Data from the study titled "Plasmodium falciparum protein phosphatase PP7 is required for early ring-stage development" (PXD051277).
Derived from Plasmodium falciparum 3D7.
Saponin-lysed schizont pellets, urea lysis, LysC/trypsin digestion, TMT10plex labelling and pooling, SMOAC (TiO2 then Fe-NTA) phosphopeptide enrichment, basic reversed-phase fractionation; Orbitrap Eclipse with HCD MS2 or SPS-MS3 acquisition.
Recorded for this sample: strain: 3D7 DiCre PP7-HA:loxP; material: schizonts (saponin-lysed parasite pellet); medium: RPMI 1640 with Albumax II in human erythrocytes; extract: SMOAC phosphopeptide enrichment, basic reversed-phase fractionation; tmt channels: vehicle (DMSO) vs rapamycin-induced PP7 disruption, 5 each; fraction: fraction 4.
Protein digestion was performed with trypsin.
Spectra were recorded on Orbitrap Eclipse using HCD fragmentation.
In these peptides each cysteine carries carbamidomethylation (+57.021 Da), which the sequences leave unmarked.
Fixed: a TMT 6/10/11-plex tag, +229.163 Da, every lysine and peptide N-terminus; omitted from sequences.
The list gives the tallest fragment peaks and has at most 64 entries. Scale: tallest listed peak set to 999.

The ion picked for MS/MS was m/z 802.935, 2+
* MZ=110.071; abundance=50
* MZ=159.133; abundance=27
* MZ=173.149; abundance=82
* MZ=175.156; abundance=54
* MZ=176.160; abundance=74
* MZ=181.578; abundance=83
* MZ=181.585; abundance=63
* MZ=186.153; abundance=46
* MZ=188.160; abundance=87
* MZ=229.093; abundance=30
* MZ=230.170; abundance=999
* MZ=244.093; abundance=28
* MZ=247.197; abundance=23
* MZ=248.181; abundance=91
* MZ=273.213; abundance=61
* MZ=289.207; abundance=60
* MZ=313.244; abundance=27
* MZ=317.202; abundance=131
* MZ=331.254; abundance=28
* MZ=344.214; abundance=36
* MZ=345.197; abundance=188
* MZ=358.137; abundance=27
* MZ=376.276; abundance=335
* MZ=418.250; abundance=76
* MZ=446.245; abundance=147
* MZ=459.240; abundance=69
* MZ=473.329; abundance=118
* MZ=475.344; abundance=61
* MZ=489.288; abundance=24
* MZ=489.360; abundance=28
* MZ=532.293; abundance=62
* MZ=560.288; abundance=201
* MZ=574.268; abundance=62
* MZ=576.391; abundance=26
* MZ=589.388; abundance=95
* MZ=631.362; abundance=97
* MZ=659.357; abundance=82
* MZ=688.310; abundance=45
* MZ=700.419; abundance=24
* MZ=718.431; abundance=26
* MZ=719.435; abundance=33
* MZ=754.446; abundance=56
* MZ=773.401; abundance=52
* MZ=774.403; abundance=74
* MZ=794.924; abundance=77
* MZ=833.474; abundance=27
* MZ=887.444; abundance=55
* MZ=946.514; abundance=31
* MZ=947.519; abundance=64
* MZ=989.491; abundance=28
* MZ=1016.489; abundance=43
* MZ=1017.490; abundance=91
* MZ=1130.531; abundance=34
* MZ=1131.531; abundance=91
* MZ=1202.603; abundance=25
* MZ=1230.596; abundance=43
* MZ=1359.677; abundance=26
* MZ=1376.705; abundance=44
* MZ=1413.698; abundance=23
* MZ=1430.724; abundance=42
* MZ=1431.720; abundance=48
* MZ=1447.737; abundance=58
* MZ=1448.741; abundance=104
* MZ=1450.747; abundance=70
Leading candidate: SENVNNENVK 99%
Mods: only the fixed ones | Chemical formula: C61[13C]8H115N17[15N]2O24 | Theoretical neutral mass: 1603.8571 Da | Backbone bonds with an ion: 9 of 9 | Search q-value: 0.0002 | Protein: Ubiquitin-like domain-containing protein (PF3D7_0819600, Q8IB31) | Protein positions: 228-237 | Neutral mass: 1603.855 Da | Order taken from the database: none
Fragment assignments: 376.276 (y1 +K), 475.344 (y2 +V), 589.388 (y3 +N), 718.431 (y4 +E), 946.514 (y6 +NN), 317.202 (b1 +S), 446.245 (b2 +E), 560.288 (b3 +N), 659.357 (b4 +V), 773.401 (b5 +N), 887.444 (b6 +N), 1016.489 (b7 +E), 1130.531 (b8 +N), 700.419 (y4-H2O), 289.207 (a1), 418.250 (a2), 532.293 (a3), 631.362 (a4), 358.137 (internal NNE), 230.170 (whole tag)